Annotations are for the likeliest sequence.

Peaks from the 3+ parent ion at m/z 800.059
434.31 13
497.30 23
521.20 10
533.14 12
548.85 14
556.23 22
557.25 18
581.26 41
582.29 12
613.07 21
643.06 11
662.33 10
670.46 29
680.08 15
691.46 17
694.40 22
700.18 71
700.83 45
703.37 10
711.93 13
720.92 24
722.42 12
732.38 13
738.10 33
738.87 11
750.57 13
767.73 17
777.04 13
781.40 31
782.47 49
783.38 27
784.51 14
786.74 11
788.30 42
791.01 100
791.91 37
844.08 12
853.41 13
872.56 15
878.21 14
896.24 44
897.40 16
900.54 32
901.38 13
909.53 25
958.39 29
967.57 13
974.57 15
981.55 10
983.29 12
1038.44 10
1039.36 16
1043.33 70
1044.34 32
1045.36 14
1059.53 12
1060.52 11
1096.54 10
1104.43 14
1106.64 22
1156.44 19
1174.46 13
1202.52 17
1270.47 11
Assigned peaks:
434.31  y4
581.26  y5 +F
694.40  y6 +I
958.39  y8 +YT
1059.53  y9 +T
1174.46  y10 +D
1106.64  y19²⁺
738.10  y19³⁺
967.57  b9
1096.54  b10 +E
548.85  b10²⁺
613.07  b11²⁺ +Q
670.46  b12²⁺ +D
720.92  b13²⁺ +T
909.53  b16²⁺ +YTI
983.29  b17²⁺ +F
711.93  b13-H2O²⁺
900.54  b16-H2O²⁺
582.29  y5 13C
Match: VSPRPSTNQEQDTYTIFSTAR
Probability correct: 90%
Mods: none; Elemental formula: C102H160N30O37; Theoretical neutral mass: 2397.1561 Da; Matched intensity: 28%; Cleavages seen: 9 of 20

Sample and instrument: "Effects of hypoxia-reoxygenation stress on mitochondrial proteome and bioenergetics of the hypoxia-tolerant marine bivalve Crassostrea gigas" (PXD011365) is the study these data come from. Sample organism: Magallana gigas. The sample: material: gill mitochondria; extract: phosphoprotein-enriched mitochondrial proteins. The sample was digested using trypsin. The fragment scans are low resolution (about ±0.5 m/z).